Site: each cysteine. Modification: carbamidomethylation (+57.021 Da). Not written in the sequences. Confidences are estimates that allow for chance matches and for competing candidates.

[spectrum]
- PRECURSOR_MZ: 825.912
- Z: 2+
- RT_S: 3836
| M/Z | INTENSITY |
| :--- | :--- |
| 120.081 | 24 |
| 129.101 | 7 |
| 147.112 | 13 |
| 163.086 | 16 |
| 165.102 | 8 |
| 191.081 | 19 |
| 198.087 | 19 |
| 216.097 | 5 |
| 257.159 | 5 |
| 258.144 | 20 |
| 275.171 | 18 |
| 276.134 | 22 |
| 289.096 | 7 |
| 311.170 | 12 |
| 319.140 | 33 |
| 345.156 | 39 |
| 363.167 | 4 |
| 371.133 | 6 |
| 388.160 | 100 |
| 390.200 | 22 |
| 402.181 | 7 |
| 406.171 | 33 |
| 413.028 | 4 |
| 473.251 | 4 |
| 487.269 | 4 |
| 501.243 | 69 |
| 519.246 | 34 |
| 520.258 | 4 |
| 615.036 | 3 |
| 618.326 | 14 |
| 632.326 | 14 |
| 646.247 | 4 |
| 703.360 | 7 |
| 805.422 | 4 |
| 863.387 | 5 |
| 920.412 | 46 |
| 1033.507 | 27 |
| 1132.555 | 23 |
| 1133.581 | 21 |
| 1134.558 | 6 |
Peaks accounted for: 147.112 y1 +K; 275.171 y2 +Q; 390.200 y3 +D; 632.326 y5 +LE; 703.360 y6 +A; 863.387 y7 +C; 920.412 y8 +G; 1033.507 y9 +I; 1132.555 y10 +V; 191.081 b1 +[Carbamyl]-F; 319.140 b2 +Q; 406.171 b3 +S; 519.246 b4 +I; 618.326 b5 +V; 129.101 y1-H2O; 257.159 y2-H2O; 258.144 y2-NH3; 388.160 b3-H2O; 501.243 b4-H2O; 163.086 a1; 198.087 internal QS-H2O; 216.097 internal QS; 289.096 internal GCA; 345.156 internal CAL; 402.181 internal IGCA; 120.081 imm(F)
Putative IDs:
1) [Carbamyl]-FQSIVIGCALEDQK	0.99
Chemical formula: C71H115N19O24S
Calculated monoisotopic mass: 1649.8083 Da
Explained intensity: 86%
Bond coverage: 12 of 13
Order not shown by the fragments: L10-E11

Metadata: Sampled organism(s): Homo sapiens. Conditions of this sample: material: lung tissue; clinical group: lung squamous cell carcinoma tumor; method: label-free LC-MS/MS, Q Exactive, basic reversed-phase fractionation; fraction: bRPLC fraction 12. Proteins were digested with trypsin. Fragmented by HCD.